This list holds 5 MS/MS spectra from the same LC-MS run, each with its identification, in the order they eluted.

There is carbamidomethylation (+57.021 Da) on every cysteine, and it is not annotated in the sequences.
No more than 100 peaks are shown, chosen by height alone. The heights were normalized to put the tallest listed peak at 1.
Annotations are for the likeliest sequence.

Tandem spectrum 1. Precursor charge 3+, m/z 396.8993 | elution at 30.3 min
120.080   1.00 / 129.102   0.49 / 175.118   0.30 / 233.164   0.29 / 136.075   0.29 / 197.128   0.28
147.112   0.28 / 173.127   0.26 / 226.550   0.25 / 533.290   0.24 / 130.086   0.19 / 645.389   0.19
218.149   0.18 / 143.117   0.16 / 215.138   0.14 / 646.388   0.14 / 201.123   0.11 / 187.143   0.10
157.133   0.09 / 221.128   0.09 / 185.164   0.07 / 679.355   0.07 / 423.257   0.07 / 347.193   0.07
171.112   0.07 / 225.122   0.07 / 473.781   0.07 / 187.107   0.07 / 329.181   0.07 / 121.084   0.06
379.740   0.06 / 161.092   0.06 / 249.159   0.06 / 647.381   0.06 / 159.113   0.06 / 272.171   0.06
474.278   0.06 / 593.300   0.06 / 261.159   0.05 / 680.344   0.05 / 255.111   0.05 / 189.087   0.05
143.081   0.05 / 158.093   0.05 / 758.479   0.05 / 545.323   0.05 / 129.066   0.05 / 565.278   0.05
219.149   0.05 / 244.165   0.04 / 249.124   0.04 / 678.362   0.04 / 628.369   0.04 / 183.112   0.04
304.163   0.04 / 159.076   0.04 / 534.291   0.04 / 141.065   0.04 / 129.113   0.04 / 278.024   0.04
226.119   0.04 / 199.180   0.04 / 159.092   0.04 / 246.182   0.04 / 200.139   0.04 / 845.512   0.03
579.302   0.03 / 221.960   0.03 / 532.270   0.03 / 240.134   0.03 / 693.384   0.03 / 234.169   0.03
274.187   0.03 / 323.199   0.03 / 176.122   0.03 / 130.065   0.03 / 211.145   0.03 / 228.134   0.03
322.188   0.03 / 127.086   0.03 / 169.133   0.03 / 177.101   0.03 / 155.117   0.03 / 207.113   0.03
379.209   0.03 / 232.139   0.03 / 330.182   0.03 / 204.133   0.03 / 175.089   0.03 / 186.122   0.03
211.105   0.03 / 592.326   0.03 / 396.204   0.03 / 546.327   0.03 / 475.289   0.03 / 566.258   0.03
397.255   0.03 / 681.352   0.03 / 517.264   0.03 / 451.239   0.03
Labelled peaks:
ion	m/z
y_1 +K	147.112
y_2 +A	218.149
y_3 +E	347.193
y_4 +K	475.289
y_6 +GL	645.389
y_6++	323.199
y_7 +L	758.479
y_7++	379.740
y_8 +S	845.512
y_8++	423.257
y_9++ +T	473.781
y_1-H2O	129.102
y_1-NH3	130.086
y_2-H2O	200.139
y_2-NH3	201.123
y_3-H2O	329.181
y_6-NH3	628.369
b_2-H2O	225.122
a_2	215.138
y_3-H2O isotope	330.182
y_9++ isotope	474.278
y_6 isotope	646.388
Peptide call: ELTSLGLKEAK
Assignment confidence: 0.99
Could also be: none
Error: -0.1 ppm; Neutral mass: 1187.676 Da

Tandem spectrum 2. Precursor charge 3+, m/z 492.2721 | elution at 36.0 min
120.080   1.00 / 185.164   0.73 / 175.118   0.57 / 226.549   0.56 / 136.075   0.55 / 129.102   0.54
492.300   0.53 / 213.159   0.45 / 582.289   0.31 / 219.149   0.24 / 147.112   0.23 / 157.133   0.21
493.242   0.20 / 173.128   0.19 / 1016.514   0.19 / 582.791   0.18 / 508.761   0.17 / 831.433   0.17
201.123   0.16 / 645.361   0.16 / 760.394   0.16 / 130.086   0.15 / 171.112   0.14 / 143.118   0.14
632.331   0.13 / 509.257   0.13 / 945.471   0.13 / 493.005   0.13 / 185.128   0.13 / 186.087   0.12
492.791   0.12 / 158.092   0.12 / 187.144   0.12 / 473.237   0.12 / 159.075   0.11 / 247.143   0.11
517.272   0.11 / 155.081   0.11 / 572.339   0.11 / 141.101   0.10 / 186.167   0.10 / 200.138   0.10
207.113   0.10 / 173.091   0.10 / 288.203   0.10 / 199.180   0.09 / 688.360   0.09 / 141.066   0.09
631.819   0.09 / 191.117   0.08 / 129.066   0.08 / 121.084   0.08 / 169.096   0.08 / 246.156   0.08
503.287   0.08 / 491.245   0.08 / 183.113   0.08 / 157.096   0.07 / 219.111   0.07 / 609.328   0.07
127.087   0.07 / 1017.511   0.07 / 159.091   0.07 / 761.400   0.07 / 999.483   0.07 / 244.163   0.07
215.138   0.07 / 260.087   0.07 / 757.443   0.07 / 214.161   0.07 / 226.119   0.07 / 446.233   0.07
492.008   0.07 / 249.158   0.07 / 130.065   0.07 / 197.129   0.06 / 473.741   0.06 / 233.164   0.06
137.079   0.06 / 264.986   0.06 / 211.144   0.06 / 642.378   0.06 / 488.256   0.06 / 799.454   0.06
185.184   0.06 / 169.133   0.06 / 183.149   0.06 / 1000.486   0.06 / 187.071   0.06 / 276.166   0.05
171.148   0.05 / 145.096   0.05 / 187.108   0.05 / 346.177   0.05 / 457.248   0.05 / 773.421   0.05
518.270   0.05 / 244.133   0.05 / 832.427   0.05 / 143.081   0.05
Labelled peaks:
ion	m/z
y_1 +R	175.118
y_2 +A	246.156
y_4 +EA	446.233
y_5 +A	517.272
y_6 +K	645.361
y_7 +D	760.394
y_8 +A	831.433
y_9 +N	945.471
y_9++	473.237
y_10 +A	1016.514
y_10++	508.761
y_11++ +F	582.289
y_12++ +V	631.819
y_13++ +L	688.360
b_2 +VL	213.159
y_1-NH3	158.092
y_10-NH3	999.483
a_2	185.164
imm(F)	120.080
imm(F) isotope	121.084
a_2 isotope	186.167
b_2 isotope	214.161
y_9++ isotope	473.741
y_11++ isotope	582.791
y_7 isotope	761.400
y_10-NH3 isotope	1000.486
y_10 isotope	1017.511
Peptide call: VLVFANADKAEAAR
Assignment confidence: 0.99
Could also be: none
Error: +0.3 ppm; Neutral mass: 1473.794 Da

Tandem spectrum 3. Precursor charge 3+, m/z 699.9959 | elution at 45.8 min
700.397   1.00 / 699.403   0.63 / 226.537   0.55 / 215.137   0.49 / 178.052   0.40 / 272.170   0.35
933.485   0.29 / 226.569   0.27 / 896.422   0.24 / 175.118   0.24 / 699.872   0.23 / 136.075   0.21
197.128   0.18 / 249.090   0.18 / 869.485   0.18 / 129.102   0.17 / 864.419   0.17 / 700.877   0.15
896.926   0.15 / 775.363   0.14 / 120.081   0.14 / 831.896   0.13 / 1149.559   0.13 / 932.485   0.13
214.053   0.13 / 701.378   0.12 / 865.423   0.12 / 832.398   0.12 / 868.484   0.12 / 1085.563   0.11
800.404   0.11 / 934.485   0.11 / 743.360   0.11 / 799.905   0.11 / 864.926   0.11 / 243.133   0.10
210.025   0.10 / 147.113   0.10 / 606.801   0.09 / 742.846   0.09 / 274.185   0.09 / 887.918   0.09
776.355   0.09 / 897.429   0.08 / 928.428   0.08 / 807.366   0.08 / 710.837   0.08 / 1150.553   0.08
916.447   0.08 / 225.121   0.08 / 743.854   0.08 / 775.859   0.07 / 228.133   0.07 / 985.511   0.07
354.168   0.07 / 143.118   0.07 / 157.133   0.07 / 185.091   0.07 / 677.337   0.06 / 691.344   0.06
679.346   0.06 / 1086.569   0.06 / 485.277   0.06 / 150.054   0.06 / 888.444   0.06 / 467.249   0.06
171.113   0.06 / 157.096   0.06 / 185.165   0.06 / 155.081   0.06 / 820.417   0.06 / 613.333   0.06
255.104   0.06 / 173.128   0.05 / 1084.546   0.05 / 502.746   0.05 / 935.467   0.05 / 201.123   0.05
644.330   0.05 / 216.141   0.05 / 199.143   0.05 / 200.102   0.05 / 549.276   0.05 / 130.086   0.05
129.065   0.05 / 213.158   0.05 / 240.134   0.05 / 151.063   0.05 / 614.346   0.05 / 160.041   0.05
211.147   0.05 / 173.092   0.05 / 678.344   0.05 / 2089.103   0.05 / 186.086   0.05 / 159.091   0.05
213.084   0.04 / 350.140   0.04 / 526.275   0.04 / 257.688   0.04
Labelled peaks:
ion	m/z
y_1 +R	175.118
y_2 +V	274.185
y_4 +QM[Oxidation]	549.276
y_6 +GA	677.337
y_12++	742.846
y_13++ +E	807.366
y_15++ +EL	928.428
b_2 +EI	243.133
b_13++	775.363
y_12-CH4SO++	710.837
y_15-CH4SO++	896.422
b_2-H2O	225.121
b_3-H2O	354.168
b_4-H2O	467.249
a_2	215.137
imm(F)	120.081
a_2 isotope	216.141
y_6 isotope	678.344
b_13++ isotope	775.859
b_13++ 2nd isotope	776.355
y_15-CH4SO++ isotope	896.926
y_15-CH4SO++ 2nd isotope	897.429
Peptide call: EIELENRFENM[Oxidation]GAQM[Oxidation]VR
Assignment confidence: 0.90
Could also be: none
Error: +1.9 ppm; Neutral mass: 2096.966 Da

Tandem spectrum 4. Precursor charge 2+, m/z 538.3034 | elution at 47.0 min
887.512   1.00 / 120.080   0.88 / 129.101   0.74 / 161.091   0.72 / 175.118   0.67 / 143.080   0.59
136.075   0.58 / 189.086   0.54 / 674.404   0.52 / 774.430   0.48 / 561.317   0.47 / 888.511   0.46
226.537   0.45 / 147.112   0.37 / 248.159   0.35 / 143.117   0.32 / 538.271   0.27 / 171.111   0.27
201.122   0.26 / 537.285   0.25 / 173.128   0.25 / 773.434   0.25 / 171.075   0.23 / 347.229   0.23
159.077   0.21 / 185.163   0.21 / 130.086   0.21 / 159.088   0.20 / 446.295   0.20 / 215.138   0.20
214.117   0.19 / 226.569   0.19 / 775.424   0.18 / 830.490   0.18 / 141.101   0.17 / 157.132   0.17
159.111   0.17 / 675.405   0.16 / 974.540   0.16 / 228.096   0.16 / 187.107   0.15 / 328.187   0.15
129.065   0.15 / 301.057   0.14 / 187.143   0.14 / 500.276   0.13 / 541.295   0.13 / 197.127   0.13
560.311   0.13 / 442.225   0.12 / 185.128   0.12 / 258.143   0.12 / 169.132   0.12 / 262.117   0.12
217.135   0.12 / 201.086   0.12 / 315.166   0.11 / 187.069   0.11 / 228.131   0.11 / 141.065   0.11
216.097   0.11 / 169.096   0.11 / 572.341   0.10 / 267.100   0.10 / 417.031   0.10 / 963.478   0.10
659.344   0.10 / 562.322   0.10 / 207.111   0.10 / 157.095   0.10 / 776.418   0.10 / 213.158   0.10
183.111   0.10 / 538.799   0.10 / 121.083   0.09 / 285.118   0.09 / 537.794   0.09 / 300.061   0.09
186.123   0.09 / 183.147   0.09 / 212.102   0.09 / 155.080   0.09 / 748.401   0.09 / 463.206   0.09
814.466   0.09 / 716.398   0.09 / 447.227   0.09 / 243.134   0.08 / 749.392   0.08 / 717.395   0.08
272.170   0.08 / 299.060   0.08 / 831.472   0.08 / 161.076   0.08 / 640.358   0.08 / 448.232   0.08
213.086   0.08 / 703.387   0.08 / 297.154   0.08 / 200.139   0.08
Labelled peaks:
ion	m/z
y_1 +K	147.112
y_2 +T	248.159
y_3 +V	347.229
y_4 +V	446.295
y_5 +D	561.317
y_6 +L	674.404
y_8 +GV	830.490
y_9 +G	887.512
b_2 +ST	189.086
y_1-H2O	129.101
y_1-NH3	130.086
b_2-H2O	171.075
b_3-H2O	228.096
b_4-H2O	285.118
a_2	161.091
GGV internal	214.117
TGG internal	216.097
TGGV internal	315.166
VLD internal	328.187
y_5 isotope	562.322
y_6 isotope	675.405
y_9 isotope	888.511
Peptide call: STGGVLDVVTK
Assignment confidence: 0.99
Could also be: none
Error: +0.1 ppm; Neutral mass: 1074.592 Da

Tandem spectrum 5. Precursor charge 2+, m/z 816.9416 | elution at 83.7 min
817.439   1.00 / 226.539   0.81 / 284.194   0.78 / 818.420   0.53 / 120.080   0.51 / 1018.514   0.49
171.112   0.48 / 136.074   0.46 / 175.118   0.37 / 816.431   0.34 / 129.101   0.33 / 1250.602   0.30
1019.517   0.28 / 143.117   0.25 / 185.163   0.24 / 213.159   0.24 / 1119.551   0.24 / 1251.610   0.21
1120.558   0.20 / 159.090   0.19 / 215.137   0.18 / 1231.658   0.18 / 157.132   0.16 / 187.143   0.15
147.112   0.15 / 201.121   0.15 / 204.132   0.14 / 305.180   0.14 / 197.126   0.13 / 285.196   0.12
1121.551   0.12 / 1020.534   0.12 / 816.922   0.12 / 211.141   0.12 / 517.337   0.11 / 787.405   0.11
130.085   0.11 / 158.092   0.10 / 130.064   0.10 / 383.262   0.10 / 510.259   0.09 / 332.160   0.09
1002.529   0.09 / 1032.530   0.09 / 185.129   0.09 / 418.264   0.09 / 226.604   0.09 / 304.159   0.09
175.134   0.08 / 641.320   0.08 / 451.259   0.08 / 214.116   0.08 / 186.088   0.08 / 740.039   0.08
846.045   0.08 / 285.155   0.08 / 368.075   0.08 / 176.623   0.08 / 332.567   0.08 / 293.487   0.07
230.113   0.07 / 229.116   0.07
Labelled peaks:
ion	m/z
y_1 +K	147.112
y_2 +G	204.132
y_3 +T	305.180
y_4 +L	418.264
y_5 +V	517.337
y_10	1018.514
y_11 +T	1119.551
y_12 +M	1250.602
b_2 +GI	171.112
b_3 +L	284.194
b_4 +V	383.262
y_1-H2O	129.101
y_1-NH3	130.085
a_2	143.117
VMT internal	332.160
b_3 isotope	285.196
y_10 isotope	1019.517
y_11 isotope	1120.558
y_12 isotope	1251.610
Peptide call: GILVMTPDSAMVLTGK
Assignment confidence: 0.99
Could also be: none
Error: +3.7 ppm; Neutral mass: 1631.869 Da

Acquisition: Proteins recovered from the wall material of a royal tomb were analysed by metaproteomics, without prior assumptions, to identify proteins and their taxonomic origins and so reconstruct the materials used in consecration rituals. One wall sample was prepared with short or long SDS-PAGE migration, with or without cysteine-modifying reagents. Recorded for this sample: material: tomb wall material. Protein digestion was performed with trypsin. MS/MS acquired on Orbitrap Exploris 480.